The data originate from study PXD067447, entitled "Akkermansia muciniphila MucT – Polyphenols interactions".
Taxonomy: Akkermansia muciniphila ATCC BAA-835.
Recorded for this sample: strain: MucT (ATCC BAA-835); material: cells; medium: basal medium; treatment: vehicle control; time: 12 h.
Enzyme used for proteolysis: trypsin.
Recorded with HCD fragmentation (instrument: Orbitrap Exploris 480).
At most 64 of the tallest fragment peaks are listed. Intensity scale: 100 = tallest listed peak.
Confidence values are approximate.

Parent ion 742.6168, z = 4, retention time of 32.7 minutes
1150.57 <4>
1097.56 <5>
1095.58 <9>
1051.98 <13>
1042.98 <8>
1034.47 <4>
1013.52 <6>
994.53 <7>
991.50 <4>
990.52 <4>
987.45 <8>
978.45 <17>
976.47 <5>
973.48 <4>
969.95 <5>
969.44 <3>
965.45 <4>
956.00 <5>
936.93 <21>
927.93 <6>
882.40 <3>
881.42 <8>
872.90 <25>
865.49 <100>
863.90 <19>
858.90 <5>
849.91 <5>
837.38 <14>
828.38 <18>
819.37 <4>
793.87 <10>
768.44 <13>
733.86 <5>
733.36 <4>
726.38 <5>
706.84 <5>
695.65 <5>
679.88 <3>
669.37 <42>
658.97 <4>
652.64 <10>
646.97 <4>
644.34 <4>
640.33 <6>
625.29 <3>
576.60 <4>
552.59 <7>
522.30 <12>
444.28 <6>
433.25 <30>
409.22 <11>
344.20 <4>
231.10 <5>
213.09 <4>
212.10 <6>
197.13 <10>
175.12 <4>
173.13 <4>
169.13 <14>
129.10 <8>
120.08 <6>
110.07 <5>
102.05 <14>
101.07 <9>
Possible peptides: {"EKELDRIEHFDACSAQTEPVFLAYR": "almost certain, 98%"}
Formula: C131H199N35O42S
Calculated mass: 2966.4233 Da
Precursor mass error: +5.0 ppm
Matched intensity: 78%
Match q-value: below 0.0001
Protein: DUF1015 domain-containing protein (Amuc_0704, B2UQ06)
Protein positions: 127-151
Species: Akkermansia muciniphila
Measured neutral mass: 2966.438 Da
Order not fixed by the main ion series: E1-E8, H9-D11, A12-C13, A23-Y24
What each peak is: imm(Q) 101.07; a1 102.05; imm(H) 110.07; imm(F) 120.08; internal PV-CO 169.13; y1 175.12; internal PV 197.13; internal TE-H2O 213.09; internal TE 231.10; internal PVF 344.20; y3 409.22; y7 2+ 433.25; y4 522.30; b10-H2O 2+ 640.33; y5 669.37; b11 2+ 706.84; b12-H2O 2+ 733.36; b12-NH3 2+ 733.86; y6 768.44; b13 2+ 793.87; b14-H2O 2+ 828.38; b14 2+ 837.38; b15-H2O 2+ 863.90; y7 865.49; b15 2+ 872.90; b16-H2O 2+ 927.93; b16 2+ 936.93; y17-NH3 2+ 969.44; y17-NH3 2+ 13C 969.95; b17-H2O 2+ 978.45; b17 2+ 987.45; y8 994.53; b8 1013.52; b18-H2O 2+ 1042.98; b18 2+ 1051.98; y9 1095.58